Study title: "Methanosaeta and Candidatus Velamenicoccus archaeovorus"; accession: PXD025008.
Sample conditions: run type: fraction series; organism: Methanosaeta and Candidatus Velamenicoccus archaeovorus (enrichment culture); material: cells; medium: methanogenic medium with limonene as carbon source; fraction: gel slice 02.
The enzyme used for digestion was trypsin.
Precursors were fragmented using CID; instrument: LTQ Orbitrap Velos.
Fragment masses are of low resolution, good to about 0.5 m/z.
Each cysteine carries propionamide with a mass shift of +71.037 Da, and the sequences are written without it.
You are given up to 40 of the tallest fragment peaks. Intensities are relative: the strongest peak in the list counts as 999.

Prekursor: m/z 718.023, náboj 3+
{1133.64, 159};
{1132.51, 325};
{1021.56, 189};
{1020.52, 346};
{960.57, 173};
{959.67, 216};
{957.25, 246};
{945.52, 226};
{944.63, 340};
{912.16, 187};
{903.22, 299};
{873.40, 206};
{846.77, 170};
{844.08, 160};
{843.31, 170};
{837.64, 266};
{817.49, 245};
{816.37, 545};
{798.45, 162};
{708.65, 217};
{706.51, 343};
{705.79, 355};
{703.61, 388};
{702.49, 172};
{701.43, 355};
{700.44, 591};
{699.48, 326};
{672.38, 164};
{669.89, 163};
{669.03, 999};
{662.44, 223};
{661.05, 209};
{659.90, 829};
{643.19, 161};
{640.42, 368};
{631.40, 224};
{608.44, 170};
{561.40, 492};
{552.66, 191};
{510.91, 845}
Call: SEIMELLGSATPGFGTQAQSK
How sure: highly likely
Backbone bonds with an ion: 6 of 20; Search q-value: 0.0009; Neutral mass: 2151.047 Da
Peak assignments: 510.91 is y10++, 561.40 is y5 or y11++, 640.42 is y13++, 662.44 is y6, 669.03 is y14++, 708.65 is b14-H2O++, 798.45 is b7-H2O, 816.37 is b7, 817.49 is b7 iso1, 837.64 is y17-H2O++, 846.77 is y17++, 873.40 is b8, 903.22 is y18-H2O++, 912.16 is y18++, 1020.52 is y10, 1021.56 is y10 iso1, 1132.51 is b11, 1133.64 is b11 iso1